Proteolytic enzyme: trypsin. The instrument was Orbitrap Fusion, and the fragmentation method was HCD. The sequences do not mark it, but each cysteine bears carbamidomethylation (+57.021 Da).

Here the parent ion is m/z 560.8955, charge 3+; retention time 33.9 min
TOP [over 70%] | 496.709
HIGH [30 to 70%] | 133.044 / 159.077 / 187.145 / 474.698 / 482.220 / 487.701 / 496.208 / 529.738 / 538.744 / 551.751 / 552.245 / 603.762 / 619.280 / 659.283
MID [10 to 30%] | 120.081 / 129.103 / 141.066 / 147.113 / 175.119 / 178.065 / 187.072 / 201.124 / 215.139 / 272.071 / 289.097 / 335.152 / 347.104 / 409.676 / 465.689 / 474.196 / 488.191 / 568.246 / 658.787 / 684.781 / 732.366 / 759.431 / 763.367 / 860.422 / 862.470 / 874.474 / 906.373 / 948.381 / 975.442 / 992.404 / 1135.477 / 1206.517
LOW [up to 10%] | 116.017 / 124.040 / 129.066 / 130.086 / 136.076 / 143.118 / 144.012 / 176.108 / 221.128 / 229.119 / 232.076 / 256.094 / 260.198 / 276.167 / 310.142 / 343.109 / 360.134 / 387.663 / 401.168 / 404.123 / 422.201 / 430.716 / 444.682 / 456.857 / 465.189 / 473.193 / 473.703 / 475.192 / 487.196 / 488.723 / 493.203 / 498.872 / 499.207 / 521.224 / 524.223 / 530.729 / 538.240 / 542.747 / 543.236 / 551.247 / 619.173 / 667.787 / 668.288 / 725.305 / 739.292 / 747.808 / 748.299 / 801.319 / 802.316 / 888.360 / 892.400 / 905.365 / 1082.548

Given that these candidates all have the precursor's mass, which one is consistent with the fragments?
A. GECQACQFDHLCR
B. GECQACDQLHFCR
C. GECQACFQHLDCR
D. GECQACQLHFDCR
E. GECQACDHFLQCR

Candidate B.

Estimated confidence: 99%
Ion assignments:
Imm-F	120.081
Imm-C(cam)	133.044
a2	159.077
y1	175.119
b2	187.072
y4^2	310.142
y2	335.152
b3	347.104
internal CQA	360.134
internal CDQ	404.123
y6-NH3^2	422.201
y6^2	430.716
y3-NH3	465.189
y3	482.220
y11^3	498.872
y11^3 M+1	499.207
y8^2	568.246
y9^2	603.762
y4	619.280
y10-H2O^2	658.787
y10-NH3^2	659.283
y10^2	667.787
y10^2 M+1	668.288
y5	732.366
y11-NH3^2	739.292
y11^2	747.808
y6	860.422
y7	975.442
y8	1135.477
y9	1206.517